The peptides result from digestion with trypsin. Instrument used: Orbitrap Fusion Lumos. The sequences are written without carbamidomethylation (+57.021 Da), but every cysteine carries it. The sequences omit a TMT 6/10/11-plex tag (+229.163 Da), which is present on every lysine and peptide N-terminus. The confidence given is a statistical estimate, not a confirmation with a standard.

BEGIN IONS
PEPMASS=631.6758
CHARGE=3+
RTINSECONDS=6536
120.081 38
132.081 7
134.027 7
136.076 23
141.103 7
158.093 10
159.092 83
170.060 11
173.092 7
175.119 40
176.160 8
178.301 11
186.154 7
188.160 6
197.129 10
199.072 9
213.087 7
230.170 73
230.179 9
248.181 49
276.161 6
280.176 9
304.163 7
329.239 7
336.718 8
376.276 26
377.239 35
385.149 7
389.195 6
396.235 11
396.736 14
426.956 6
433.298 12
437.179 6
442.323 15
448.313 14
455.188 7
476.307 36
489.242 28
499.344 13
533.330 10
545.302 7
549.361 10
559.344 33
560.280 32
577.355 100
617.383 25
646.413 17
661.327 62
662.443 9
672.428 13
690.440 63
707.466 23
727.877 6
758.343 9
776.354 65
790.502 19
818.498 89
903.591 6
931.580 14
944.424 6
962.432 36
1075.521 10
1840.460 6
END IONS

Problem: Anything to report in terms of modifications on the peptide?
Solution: No reportable modification.

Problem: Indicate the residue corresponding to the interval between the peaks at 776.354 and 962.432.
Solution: The match is tryptophan (W): gap 186.078, residue mass 186.079.

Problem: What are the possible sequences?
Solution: FVTLQIWDTAGQER, almost certain, 99%

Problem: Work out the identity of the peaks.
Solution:
577.355 → b3
818.498 → b5
159.092 → immonium W
230.170 → whole tag
776.354 → y7
690.440 → b4
661.327 → y6
175.119 → y1
120.081 → immonium F
962.432 → y8
476.307 → b2
377.239 → b1
559.344 → b3-H2O
560.280 → y5
489.242 → y4
790.502 → a5
931.580 → b6
448.313 → a2
672.428 → b4-H2O
1075.521 → y9
158.093 → y1-NH3
549.361 → a3
662.443 → a4
758.343 → y7-H2O
304.163 → y2
173.092 → TA internal
903.591 → a6
944.424 → y8-H2O

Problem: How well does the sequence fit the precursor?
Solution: m/z calculated: 631.6738. Resulting error: +3.2 ppm.